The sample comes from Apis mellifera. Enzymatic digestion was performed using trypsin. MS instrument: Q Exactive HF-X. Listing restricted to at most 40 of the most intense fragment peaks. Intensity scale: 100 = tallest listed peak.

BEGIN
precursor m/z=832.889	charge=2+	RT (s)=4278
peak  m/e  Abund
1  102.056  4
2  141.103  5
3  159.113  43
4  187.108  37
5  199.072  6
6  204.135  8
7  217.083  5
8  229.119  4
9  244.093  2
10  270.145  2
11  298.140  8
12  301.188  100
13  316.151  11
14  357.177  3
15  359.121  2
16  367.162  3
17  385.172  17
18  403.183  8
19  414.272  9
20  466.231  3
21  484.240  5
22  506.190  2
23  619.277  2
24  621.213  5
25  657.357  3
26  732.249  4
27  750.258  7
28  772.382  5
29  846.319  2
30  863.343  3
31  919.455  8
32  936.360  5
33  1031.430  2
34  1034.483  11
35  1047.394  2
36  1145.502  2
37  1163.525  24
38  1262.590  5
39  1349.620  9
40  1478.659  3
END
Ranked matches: not identified
Precursor neutral mass: 1663.763 Da